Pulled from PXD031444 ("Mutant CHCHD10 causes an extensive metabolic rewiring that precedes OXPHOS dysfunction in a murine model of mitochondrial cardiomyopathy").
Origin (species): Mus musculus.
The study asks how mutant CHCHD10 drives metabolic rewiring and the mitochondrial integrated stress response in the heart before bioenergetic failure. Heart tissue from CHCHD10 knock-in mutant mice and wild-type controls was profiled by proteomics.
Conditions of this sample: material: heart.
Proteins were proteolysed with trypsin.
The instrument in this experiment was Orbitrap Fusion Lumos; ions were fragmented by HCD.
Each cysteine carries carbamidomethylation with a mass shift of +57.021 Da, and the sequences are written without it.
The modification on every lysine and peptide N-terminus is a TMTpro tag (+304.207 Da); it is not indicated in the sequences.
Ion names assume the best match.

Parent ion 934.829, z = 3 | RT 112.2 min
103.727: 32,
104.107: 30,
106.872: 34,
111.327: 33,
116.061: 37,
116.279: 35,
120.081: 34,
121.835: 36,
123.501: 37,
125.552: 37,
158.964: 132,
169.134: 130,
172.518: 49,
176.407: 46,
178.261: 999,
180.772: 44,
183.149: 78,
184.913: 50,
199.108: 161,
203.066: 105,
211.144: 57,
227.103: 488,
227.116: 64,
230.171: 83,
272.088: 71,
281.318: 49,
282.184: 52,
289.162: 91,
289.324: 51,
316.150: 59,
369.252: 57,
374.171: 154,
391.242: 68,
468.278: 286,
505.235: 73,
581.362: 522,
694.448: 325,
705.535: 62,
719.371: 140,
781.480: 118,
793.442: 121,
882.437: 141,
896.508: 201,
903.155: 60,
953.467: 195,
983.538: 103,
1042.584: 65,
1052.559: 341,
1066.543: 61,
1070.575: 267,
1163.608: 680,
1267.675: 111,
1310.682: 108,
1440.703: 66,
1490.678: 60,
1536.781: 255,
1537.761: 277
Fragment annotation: 120.081 [imm. F]; 183.149 [int PL-CO]; 199.108 [int PE-CO]; 203.066 [int SD]; 211.144 [int PL]; 227.103 [int PE]; 282.184 [int PLA]; 289.162 [y2]; 316.150 [int LSD]; 374.171 [int PEF]; 468.278 [b1]; 505.235 [y4]; 581.362 [b2]; 694.448 [b3]; 719.371 [y6]; 781.480 [b4]; 882.437 [y7]; 896.508 [b5]; 953.467 [y8]; 983.538 [b6]; 1052.559 [b7-H2O]; 1066.543 [y9]; 1070.575 [b7]; 1163.608 [y10]; 1310.682 [y11]; 1536.781 [y13]
ID: YILSDSSPVPEFPLAYLTSENR
P(correct): 90%
Competing matches: none found
Chemical formula: C122[13C]7H197N27[15N]2O40 | Monoisotopic mass: 2801.4448 Da | Share of listed intensity explained: 63% | Cleavages seen: 16 of 21 | Observed mass: 2801.465 Da